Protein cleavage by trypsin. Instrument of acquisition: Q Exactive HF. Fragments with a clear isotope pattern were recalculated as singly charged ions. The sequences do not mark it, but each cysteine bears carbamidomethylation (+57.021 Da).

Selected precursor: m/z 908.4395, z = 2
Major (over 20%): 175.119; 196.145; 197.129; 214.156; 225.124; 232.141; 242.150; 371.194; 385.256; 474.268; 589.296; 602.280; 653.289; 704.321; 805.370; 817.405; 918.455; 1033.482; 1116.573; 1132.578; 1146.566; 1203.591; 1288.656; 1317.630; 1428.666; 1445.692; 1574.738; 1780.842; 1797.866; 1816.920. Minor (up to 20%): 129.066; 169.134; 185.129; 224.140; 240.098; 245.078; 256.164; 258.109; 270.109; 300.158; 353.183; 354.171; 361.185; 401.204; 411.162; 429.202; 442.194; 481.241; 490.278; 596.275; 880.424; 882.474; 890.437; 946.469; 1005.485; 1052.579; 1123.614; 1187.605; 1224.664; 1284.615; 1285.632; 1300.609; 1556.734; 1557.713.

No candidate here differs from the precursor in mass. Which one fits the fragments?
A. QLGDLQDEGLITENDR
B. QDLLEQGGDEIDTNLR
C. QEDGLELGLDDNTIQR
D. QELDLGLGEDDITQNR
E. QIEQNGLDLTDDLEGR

E, i.e. QIEQNGLDLTDDLEGR. Matched b and y ions stand at 3 for A, 1 for B, 2 for C, 4 for D and 16 for E.

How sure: 99%
Fragment matches: 175.12 [y1] | 232.14 [y2] | 361.19 [y3] | 474.27 [y4] | 589.30 [y5] | 704.32 [y6] | 805.37 [y7] | 918.46 [y8] | 1033.48 [y9] | 1146.57 [y10] | 1203.59 [y11] | 1317.63 [y12] | 1445.69 [y13] | 1574.74 [y14] | 242.15 [b2] | 371.19 [b3] | 1300.61 [y12-NH3] | 1428.67 [y13-NH3] | 1556.73 [y14-H2O] | 1557.71 [y14-NH3] | 224.14 [b2-H2O] | 225.12 [b2-NH3] | 353.18 [b3-H2O] | 354.17 [b3-NH3] | 481.24 [b4-H2O] | 596.28 [b5-NH3] | 653.29 [b6-NH3] | 880.42 [b8-H2O] | 214.16 [a2] | 240.10 [internal EQ-H2O] | 258.11 [internal EQ] | 300.16 [internal LEG]